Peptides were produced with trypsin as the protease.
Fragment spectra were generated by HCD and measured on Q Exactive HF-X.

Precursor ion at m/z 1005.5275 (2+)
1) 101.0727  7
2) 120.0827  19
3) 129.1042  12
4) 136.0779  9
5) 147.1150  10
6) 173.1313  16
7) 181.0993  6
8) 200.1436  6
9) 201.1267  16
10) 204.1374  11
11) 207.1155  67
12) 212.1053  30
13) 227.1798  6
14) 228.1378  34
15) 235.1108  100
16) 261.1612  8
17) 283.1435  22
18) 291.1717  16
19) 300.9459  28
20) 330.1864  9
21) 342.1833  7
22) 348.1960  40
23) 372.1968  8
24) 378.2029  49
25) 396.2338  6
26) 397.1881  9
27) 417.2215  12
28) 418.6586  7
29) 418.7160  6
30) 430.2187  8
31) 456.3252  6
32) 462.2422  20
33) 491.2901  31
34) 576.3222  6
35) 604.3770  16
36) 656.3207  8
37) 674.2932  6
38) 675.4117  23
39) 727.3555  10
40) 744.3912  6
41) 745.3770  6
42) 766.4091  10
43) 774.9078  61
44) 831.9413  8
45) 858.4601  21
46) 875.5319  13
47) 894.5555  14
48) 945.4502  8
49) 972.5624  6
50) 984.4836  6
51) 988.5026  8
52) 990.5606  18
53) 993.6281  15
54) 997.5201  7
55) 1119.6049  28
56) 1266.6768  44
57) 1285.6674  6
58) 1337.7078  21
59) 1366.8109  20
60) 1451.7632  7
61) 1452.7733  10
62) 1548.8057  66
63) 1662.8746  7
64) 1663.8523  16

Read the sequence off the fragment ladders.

In neutral form, the 2+ precursor at m/z 1005.5275 has a mass of 2009.040 Da.

y ladder, starting at 19.018 for water plus a proton, read from the C-terminus:
y1 147.1150: +128.0972 = K
y2 204.1374: +57.0224 = G
y3 291.1717: +87.0343 = S
y4 378.2029: +87.0312 = S
y5 491.2901: +113.0872 = L/I
y6 604.3770: +113.0869 = L/I
y7 675.4117: +71.0347 = A
y9 875.5319: +200.1202 = a gap consistent with L/I + S, or T + V
y10 990.5606: +115.0287 = D
y11 1119.6049: +129.0443 = E
y12 1266.6768: +147.0719 = F
y13 1337.7078: +71.0310 = A
y14 1451.7632: +114.0554 = N
y15 1548.8057: +97.0425 = P
Last y -> MH+ (whole peptide): 461.24 = an unassigned stretch

b ions: N-terminus first, starting mass one proton (1.007):
b2 235.1108: +234.1035 = a gap consistent with A + Y, or F + S, or H + P
b3 348.1960: +113.0852 = L/I
b4 462.2422: +114.0462 = N

Sequence with mass gaps: <gap 234.1035>LNPNAFED<gap 200.1202>ALLSSGK. Mass does not tell L from I, so L stands for either.

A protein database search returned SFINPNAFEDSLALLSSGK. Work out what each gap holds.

- SF: calculated 234.100, observed 234.1035
- SL: calculated 200.116, observed 200.1202
Total: 2009.011 Da calculated, 2009.040 Da from the precursor.

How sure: 99%
Fragment assignments: [(120.0827, "immonium F"), (129.1042, "y1-18"), (147.1150, "y1"), (173.1313, "SL-28 internal"), (200.1436, "IN-28 internal"), (201.1267, "SL internal"), (204.1374, "y2"), (207.1155, "a2"), (212.1053, "NP internal"), (227.1798, "LL internal"), (228.1378, "IN internal"), (235.1108, "b2"), (261.1612, "FI internal"), (283.1435, "PNA internal"), (291.1717, "y3"), (330.1864, "b3-18"), (348.1960, "b3"), (378.2029, "y4"), (397.1881, "NPNA internal"), (462.2422, "b4"), (491.2901, "y5"), (604.3770, "y6"), (656.3207, "b6-17"), (675.4117, "y7"), (727.3555, "b7-17"), (774.9078, "y15(2+)"), (831.9413, "y16(2+)"), (875.5319, "y9"), (972.5624, "y10-18"), (990.5606, "y10"), (1119.6049, "y11"), (1266.6768, "y12"), (1337.7078, "y13"), (1451.7632, "y14"), (1452.7733, "y14 iso1"), (1548.8057, "y15"), (1662.8746, "y16")]